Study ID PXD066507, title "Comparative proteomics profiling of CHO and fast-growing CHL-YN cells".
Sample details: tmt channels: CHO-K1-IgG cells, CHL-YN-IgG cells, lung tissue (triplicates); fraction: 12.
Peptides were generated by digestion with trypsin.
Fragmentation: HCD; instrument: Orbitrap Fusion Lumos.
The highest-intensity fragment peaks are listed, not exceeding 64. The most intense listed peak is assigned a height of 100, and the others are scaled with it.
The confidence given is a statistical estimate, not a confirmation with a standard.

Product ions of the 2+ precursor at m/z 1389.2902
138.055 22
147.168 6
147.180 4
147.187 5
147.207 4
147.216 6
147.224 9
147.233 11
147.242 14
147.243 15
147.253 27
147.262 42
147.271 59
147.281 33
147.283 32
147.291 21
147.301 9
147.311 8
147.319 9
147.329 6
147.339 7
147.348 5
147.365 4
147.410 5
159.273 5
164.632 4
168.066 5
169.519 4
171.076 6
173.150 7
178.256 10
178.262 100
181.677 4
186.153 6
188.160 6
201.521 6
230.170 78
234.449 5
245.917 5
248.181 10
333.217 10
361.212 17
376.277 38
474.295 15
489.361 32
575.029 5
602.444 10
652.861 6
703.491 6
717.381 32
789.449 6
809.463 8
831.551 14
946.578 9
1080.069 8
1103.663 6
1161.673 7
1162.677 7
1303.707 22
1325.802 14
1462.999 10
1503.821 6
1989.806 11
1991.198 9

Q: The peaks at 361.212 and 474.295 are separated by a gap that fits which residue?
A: A residue mass of 113.084, that of leucine or isoleucine (L/I), matches the observed gap of 113.083.

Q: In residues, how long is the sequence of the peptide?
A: Length: 20 residues.

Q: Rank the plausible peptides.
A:
* [+229.1629]-MIQDGK[+229.1629]GDVTITNDGATILK[+229.1629]: confident, 99%

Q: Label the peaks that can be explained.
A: 230.170 intact tag, 333.217 a1, 361.212 b1, 376.277 y1, 474.295 b2, 489.361 y2, 602.444 y3, 703.491 y4, 717.381 b4, 831.551 y6, 946.578 y7, 1161.673 y9, 1162.677 y9 isotope, 1303.707 b8, 1503.821 b10

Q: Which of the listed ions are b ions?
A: b1, b2, b4, b8 and b10.